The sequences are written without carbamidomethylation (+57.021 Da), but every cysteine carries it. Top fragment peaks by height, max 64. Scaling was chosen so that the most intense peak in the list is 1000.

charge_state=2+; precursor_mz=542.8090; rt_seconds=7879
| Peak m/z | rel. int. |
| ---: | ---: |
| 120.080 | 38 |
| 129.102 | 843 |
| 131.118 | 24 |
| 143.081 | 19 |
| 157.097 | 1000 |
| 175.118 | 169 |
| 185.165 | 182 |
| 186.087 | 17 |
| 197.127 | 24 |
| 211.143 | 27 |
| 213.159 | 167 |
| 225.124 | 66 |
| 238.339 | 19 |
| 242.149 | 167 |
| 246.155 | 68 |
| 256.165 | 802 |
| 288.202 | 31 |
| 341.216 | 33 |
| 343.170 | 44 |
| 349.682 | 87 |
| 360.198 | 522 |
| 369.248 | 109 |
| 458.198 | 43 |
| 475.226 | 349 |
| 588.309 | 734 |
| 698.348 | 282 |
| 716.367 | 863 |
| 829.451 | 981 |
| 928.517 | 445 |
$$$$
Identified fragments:
175.118: y1 +R
246.155: y2 +A
360.198: y3 +N
475.226: y4 +D
588.309: y5 +I
716.367: y6 +Q
829.451: y7 +L
928.517: y8 +V
157.097: b1 +(carb)-I
256.165: b2 +V
369.248: b3 +L
343.170: y3-NH3
458.198: y4-NH3
349.682: y6-H2O++
129.102: a1
185.165: internal VL-CO
186.087: internal NA
213.159: internal VL
242.149: internal LQ
341.216: internal VLQ
Likeliest peptide: (carb)-IVLQIDNAR (0.90)
Molecular formula: C46H81N15O15 | Theoretical neutral mass: 1083.6037 Da | Precursor error: -0.2 ppm | Cleavages seen: 8 of 8 | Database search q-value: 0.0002 | Order taken from the database: none

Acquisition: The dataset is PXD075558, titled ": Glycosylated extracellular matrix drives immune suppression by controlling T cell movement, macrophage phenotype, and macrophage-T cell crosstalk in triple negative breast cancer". The sample material stems from Homo sapiens. Proteins were proteolysed with trypsin. Instrument = Q Exactive.